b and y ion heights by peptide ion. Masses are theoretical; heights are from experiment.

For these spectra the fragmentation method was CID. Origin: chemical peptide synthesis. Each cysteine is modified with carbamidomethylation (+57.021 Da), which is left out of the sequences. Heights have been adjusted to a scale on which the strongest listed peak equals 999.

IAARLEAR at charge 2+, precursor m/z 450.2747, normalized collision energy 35
654.393   999 b6
246.156   927 y2
175.119   151 y1
725.430   105 b7
412.267   78 b4
488.283   71 y4
525.351   45 b5
185.128   38 b2
393.733   37 y7^2
375.199   20 y3
358.214   18 y6^2
256.166   7 b3
327.700   4 b6^2
363.219   4 b7^2
322.696   4 y5^2
715.421   4 y6
786.458   3 y7
263.179   3 b5^2
644.384   1 y5

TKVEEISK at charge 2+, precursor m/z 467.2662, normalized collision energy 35
458.261   999 b4
704.383   503 y6
605.314   134 y5
230.150   103 b2
329.218   85 b3
303.161   57 y5^2
147.113   44 y1
787.420   44 b7
700.388   42 b6
347.229   40 y3
416.742   29 y7^2
587.304   25 b5
394.213   25 b7^2
476.271   17 y4
229.634   13 b4^2
350.697   10 b6^2
832.477   8 y7
234.145   6 y2
294.155   3 b5^2

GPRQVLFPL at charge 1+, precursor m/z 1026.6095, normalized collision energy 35
798.462   999 b7
872.535   599 y7
651.394   335 b6
895.515   158 b8
538.310   105 b5
311.183   94 b3
439.241   94 b4
969.588   69 y8
376.223   29 y3
716.434   14 y6
489.307   6 y4
588.376   2 y5

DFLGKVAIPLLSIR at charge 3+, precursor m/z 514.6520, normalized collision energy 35
349.732   999 y6^2
844.493   318 b8
698.456   261 y6
640.427   141 y12^2
488.319   133 y4
583.885   122 y11^2
584.360   122 b11^2
422.750   100 b8^2
731.409   87 b7
375.235   80 y3
471.276   78 b9^2
601.403   40 y5
527.818   36 b10^2
406.274   34 y7^2
263.103   31 b2
376.187   30 b3
366.208   13 b7^2
288.203   11 y2
627.876   10 b12^2
660.372   8 b6
1054.630   7 b10
561.303   5 b5
244.663   5 y4^2
175.119   5 y1
433.208   4 b4
811.540   3 y7
491.326   3 y9^2
555.374   2 y10^2
941.545   2 b9
882.577   1 y8
684.419   1 b13^2
981.646   1 y9
301.205   1 y5^2
1166.762   1 y11
188.121   1 y3^2
281.155   1 b5^2
1167.714   1 b11